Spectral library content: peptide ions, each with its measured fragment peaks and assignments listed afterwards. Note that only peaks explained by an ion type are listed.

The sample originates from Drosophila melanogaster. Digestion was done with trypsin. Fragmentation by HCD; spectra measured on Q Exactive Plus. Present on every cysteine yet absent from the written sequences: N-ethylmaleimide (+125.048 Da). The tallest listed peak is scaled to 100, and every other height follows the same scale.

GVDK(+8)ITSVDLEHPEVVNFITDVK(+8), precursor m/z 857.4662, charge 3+
252.144  37% (int DK(+8))
254.196  31% (y2+)
408.234  16% (b4+)
470.272  11% (y4+)
493.323  6% (a5+)
503.308  13% (b5-H2O+)
521.318  51% (b5+)
622.366  12% (b6+)
634.854  22% (y11++)
651.844  31% (b12++)
703.383  17% (y12++)
767.092  17% (y20+++)
805.432  18% (y21+++)
824.447  14% (y14++)
844.467  7% (y7+)
851.463  15% (prec-H2O+++)
881.960  8% (y15++)
920.979  12% (b17++)
923.494  14% (b9+)
931.497  8% (y16++)
943.536  7% (y8+)
975.010  30% (y17++)
994.518  15% (b18++)
1025.534  100% (y18++)
1082.076  56% (y19++)
1150.135  7% (y20++)
1159.095  21% (b21++)
1165.621  21% (b11+)
1171.646  14% (y10+)
1207.646  10% (y21++)
1208.637  12% (b22++)
1268.700  70% (y11+)
1302.679  12% (b12+)
1405.757  7% (y12+)
ID confidence: secure, 99%